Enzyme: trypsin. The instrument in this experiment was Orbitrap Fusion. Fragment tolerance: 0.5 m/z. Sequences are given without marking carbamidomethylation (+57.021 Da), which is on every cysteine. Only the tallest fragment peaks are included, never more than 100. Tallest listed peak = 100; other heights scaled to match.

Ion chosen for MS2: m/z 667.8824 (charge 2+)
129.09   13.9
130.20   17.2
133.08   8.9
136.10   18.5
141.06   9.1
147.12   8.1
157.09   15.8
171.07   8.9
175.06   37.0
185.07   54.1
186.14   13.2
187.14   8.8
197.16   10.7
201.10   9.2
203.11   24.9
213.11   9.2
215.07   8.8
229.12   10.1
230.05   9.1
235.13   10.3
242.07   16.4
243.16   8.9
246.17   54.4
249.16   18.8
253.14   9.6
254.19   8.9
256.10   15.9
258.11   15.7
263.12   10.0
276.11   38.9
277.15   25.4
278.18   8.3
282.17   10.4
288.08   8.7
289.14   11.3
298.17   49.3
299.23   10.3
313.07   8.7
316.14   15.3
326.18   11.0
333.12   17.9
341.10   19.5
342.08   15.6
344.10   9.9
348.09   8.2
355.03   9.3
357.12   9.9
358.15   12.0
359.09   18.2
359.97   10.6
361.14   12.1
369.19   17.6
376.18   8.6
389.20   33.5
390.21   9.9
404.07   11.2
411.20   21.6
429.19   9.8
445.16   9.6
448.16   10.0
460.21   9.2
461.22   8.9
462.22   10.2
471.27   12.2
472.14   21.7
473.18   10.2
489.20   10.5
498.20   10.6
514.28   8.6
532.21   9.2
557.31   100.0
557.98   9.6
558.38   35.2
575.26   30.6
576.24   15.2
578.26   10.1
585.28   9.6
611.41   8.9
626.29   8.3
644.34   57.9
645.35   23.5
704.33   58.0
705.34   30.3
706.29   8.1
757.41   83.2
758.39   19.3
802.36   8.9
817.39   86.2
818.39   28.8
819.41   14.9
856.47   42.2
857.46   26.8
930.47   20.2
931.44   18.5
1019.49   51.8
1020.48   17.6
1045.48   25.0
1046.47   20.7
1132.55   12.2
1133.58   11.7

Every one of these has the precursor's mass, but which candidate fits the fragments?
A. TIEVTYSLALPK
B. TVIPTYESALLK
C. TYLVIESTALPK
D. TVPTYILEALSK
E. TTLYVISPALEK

Answer: E
How many b and y ions does each candidate match? 4 for A, 3 for B, 2 for C, 3 for D and 14 for E.

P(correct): 99%
Assigned peaks: y1-H2O at 129.09 | immonium Y at 136.10 | y1 at 147.12 | a2 at 175.06 | b2-H2O at 185.07 | b2 at 203.11 | y2-H2O at 258.11 | y2 at 276.11 | a3 at 288.08 | b3-H2O at 298.17 | b3 at 316.14 | y3 at 389.20 | y3 iso1 at 390.21 | y4 at 460.21 | y5 at 557.31 | b5 at 578.26 | y6-H2O at 626.29 | y6 at 644.34 | y6 iso1 at 645.35 | y7 at 757.41 | y7 iso1 at 758.39 | y8 at 856.47 | y9 at 1019.49 | y9 iso1 at 1020.48 | y10 at 1132.55